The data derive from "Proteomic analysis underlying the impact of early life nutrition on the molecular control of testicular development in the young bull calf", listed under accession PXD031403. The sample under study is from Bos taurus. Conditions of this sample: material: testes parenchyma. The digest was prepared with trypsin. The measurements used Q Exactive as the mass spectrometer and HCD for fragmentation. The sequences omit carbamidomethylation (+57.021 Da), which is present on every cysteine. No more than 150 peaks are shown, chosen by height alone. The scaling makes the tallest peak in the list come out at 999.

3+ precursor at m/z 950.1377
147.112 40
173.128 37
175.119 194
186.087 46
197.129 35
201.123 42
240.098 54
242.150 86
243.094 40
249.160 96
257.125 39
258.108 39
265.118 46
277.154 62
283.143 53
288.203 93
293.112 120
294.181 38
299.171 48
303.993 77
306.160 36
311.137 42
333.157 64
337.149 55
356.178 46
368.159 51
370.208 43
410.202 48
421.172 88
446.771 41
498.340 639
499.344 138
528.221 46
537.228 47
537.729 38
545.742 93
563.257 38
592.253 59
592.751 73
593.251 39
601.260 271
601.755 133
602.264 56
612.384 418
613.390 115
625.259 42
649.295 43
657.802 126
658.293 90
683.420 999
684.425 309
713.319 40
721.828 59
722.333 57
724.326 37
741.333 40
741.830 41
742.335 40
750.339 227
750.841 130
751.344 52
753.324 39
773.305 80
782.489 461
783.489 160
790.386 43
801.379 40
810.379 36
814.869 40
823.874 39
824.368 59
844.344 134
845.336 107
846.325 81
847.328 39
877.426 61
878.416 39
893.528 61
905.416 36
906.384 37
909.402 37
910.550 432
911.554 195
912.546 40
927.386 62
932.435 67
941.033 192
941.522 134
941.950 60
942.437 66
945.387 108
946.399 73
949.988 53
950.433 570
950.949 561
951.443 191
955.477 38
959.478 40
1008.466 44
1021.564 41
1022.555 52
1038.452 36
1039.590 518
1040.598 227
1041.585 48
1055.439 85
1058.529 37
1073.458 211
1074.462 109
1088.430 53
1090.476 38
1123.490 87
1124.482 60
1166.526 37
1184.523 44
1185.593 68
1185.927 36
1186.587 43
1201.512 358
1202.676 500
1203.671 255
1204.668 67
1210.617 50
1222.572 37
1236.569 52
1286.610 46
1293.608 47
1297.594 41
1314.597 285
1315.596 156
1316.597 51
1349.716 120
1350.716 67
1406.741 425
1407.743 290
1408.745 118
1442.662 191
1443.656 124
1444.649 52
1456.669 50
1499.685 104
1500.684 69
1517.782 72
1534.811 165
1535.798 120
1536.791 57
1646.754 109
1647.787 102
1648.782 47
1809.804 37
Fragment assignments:
- 175.119: y1 +R
- 288.203: y2 +L
- 498.340: y4 +PL
- 612.384: y5 +N
- 683.420: y6 +A
- 782.489: y7 +V
- 910.550: y8 +Q
- 1039.590: y9 +E
- 1202.676: y10 +Y
- 1349.716: y11 +F
- 1406.741: y12 +G
- 1534.811: y13 +Q
- 1286.610: y22 2+
- 277.154: b2 +IY
- 658.293: b5 +EDH
- 773.305: b6 +D
- 844.344: b7 +A
- 945.387: b8 +T
- 1073.458: b9 +Q
- 537.228: b9 2+
- 1201.512: b10 +Q
- 601.260: b10 2+
- 1314.597: b11 +L
- 657.802: b11 2+
- 1442.662: b12 +Q
- 721.828: b12 2+
- 1499.685: b13 +G
- 750.339: b13 2+
- 1646.754: b14 +F
- 823.874: b14 2+
- 1809.804: b15 +Y
- 905.416: b15 2+
- 893.528: y8-NH3
- 1021.564: y9-H2O
- 1022.555: y9-NH3
- 1517.782: y13-NH3
- 927.386: b8-H2O
- 1055.439: b9-H2O
- 528.221: b9-H2O 2+
- 592.253: b10-H2O 2+
- 592.751: b10-NH3 2+
- 1297.594: b11-NH3
- 649.295: b11-NH3 2+
- 713.319: b12-NH3 2+
- 741.333: b13-H2O 2+
- 741.830: b13-NH3 2+
- 814.869: b14-H2O 2+
- 249.160: a2
- 186.087: internal QG
- 240.098: internal EQ-H2O
- 242.150: internal QL
- 257.125: internal QQ
- 258.108: internal EQ
- 265.118: internal YE-CO
- 283.143: internal ANP
- 293.112: internal YE
- 299.171: internal LQG
- 311.137: internal FY
- 333.157: internal QGF
- 368.159: internal GFY
- 370.208: internal QQL
- 421.172: internal YEQ
- 499.344: y4 isotope
- 537.729: b9 2+ isotope
- 593.251: b10-NH3 2+ isotope
- 613.390: y5 isotope
- 684.425: y6 isotope
- 722.333: b12 2+ isotope
- 742.335: b13-NH3 2+ isotope
- 750.841: b13 2+ isotope
- 751.344: b13 2+ 2nd isotope
- 783.489: y7 isotope
- 911.554: y8 isotope
- 1040.598: y9 isotope
- 1074.462: b9 isotope
- 1203.671: y10 isotope
- 1204.668: y10 2nd isotope
- 1315.596: b11 isotope
- 1316.597: b11 2nd isotope
- 1350.716: y11 isotope
- 1407.743: y12 isotope
- 1408.745: y12 2nd isotope
- 1443.656: b12 isotope
- 1444.649: b12 2nd isotope
- 1500.684: b13 isotope
Ranked matches: {"IYEDHDATQQLQGFYEQVANPLLR": "firm, 99%"}
Elemental formula: C127H190N34O41
Calculated monoisotopic mass: 2847.3828 Da
Error: +3.0 ppm
Intensity explained: 72%
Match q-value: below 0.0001
Protein's organism: Bos taurus
Order taken from the database: I1-Y2, E3-H5, P21-L22